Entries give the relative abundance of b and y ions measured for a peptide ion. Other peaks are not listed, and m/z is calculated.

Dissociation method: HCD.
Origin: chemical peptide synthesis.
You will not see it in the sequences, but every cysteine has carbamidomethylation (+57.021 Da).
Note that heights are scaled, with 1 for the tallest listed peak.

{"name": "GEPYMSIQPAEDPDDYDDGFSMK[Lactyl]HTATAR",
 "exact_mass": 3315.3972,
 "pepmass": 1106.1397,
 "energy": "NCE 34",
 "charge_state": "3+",
 "mz": [175.119,187.071,246.156,284.124,347.204,418.241,519.289,578.228,639.817,656.347,697.330,778.344,856.464,987.504,999.929,1074.536,1206.008,1221.604,1278.626,1393.653,1435.616,1508.680,1671.743,1998.850],
 "intensity": [0.545,0.146,0.150,0.223,0.304,0.455,0.743,0.188,0.199,1.000,0.110,0.138,0.490,0.338,0.853,0.582,0.464,0.237,0.971,0.550,0.151,0.325,0.408,0.189],
 "annotation": ["y1","b2","y2","b3","y3","y4","y5","b5","y11^2","y6","y12^2","b7","y7","y8","y17^2","y9","y21^2","y10","y11","y12","y25^2","y13","y14","y17"]}

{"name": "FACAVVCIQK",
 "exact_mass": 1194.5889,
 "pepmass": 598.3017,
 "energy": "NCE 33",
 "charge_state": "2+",
 "mz": [147.113,219.113,275.171,379.143,388.255,450.181,489.249,548.286,549.249,647.354,746.423,817.460,977.491,1048.528],
 "intensity": [0.238,0.456,0.313,0.427,0.234,0.131,0.088,0.796,0.053,0.986,0.895,1.000,0.707,0.188],
 "annotation": ["y1","b2","y2","b3","y3","b4","y8^2","y4","b5","y5","y6","y7","y8","y9"]}

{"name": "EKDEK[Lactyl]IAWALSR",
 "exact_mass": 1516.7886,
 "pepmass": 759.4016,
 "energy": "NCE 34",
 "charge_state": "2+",
 "mz": [175.119,258.145,262.151,373.172,375.235,446.272,502.214,632.352,694.880,702.330,703.389,815.415,816.473,886.452,1016.589,1072.531,1143.568,1145.631,1260.658],
 "intensity": [0.182,0.086,0.132,0.121,0.122,0.345,0.045,0.446,0.105,0.073,1.000,0.039,0.751,0.037,0.444,0.020,0.016,0.385,0.899],
 "annotation": ["y1","b2","y2","b3","y3","y4","b4","y5","y11^2","b5","y6","b6","y7","b7","y8","b8","b9","y9","y10"]}

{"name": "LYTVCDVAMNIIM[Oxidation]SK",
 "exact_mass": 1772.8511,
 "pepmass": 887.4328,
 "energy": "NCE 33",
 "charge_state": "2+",
 "mz": [147.113,234.145,277.155,378.202,381.180,494.264,607.348,721.391,852.432,923.469,1022.537,1137.564],
 "intensity": [0.200,0.215,1.000,0.720,0.578,0.356,0.207,0.336,0.355,0.623,0.181,0.313],
 "annotation": ["y1","y2","b2","b3","y3","y4","y5","y6","y7","y8","y9","y10"]}

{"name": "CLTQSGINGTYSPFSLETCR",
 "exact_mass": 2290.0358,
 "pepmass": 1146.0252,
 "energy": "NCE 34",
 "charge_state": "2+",
 "mz": [175.119,274.122,375.170,565.240,765.356,1009.468,1009.477,1096.509,1259.573,1360.620,1417.642,1531.685],
 "intensity": [0.898,0.531,0.492,0.219,0.313,1.000,1.000,0.713,0.521,0.381,0.399,0.621],
 "annotation": ["y1","b2","b3","y4","y6","y18^2","y8","y9","y10","y11","y12","y13"]}